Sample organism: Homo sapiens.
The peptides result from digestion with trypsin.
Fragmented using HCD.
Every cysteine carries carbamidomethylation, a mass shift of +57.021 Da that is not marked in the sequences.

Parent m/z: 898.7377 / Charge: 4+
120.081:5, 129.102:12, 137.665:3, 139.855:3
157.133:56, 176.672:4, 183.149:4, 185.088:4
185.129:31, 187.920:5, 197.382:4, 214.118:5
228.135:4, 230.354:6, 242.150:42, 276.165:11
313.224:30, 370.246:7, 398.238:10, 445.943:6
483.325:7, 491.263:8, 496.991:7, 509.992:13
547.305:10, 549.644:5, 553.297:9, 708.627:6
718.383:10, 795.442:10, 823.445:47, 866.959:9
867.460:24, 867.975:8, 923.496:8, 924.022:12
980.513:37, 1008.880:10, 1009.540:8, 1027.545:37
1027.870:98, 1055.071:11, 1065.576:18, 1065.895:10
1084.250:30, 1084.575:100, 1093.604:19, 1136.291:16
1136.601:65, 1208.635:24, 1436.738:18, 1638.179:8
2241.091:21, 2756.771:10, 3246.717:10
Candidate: AIGVGLGFELQRLEFDLSPLNLDIGQVYKETR isolated at M+1 (0.90)
Mods: none
Formula: C163H260N42O49
Calculated mass: 3589.9144 Da
Share of listed intensity explained: 56%
Cleavages seen: 14 of 31
From protein: L-aminoadipate-semialdehyde dehydrogenase-phosphopantetheinyl transferase (AASDHPPT, Q9NRN7)
Organism: Homo sapiens
Precursor neutral mass: 3590.922 Da (M+1 peak)
Residues whose order the peaks leave open: A1-I2, G7-L17, P19-L20, N21-L22, V27-E30, T31-R32
Assigned peaks:
m/z 120.081: immonium F
m/z 157.133: a2
m/z 185.129: b2
m/z 214.118: internal-GVG
m/z 228.135: internal-LN
m/z 242.150: b3
m/z 276.165: y2
m/z 370.246: a5
m/z 398.238: b5
m/z 547.305: y9++
m/z 553.297: internal-PLNLD
m/z 718.383: y12++
m/z 795.442: y6
m/z 823.445: y14++
m/z 866.959: y15++
m/z 867.460: y15++ isotope
m/z 923.496: y7
m/z 980.513: y8
m/z 1027.545: y26+++
m/z 1084.250: y28+++
m/z 1084.575: y28+++ isotope
m/z 1093.604: y9
m/z 1136.291: y30+++
m/z 1208.635: y10